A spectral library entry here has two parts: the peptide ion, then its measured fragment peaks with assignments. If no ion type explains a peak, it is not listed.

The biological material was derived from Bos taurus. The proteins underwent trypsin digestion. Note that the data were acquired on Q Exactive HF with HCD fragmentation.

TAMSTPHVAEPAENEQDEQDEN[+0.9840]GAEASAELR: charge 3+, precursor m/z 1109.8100
145.096 15 a2
173.092 29 b2
175.118 35 y1
244.094 26 internal-EN
288.203 36 y2
298.137 9 internal-AEP
373.133 12 internal-ENE
417.246 22 y3
488.277 23 y4
534.263 20 internal-PHVAE
575.313 60 y5
646.351 69 y6
669.281 9 internal-PAENEQ
726.320 16 b7
775.395 61 y7
825.392 30 b8
846.430 21 y8
896.431 27 b9
903.454 95 y9
1018.474 77 y10
1025.470 100 b10
1129.508 21 y11-H2O
1147.526 55 y11
1151.988 11 y21++
1193.551 28 b12
1244.536 10 y12-H2O
1262.550 94 y12
1322.607 37 b13
1372.589 10 y13-H2O
1373.581 22 y13-NH3
1390.609 36 y13
1418.610 13 y26++
1436.630 19 b14
1519.660 26 y14
1520.625 15 b29++
1565.691 30 b15
1617.667 10 y15-NH3
1634.684 35 y15
1693.739 10 b16
1745.697 10 y16-NH3
1762.722 9 y16
1808.784 8 b17
P(correct): 0.99

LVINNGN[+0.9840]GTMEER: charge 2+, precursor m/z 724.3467
175.119 56 y1
185.165 96 a2
213.159 100 b2
304.163 19 y2
564.248 17 y4
665.288 16 y5
715.350 22 precursor-H2O++
722.309 75 y6
837.354 29 y7
894.363 60 y8
1008.390 50 y9
1105.425 24 y10-NH3
1122.447 84 y10
1218.509 17 y11-NH3
1235.522 55 y11
P(correct): 0.95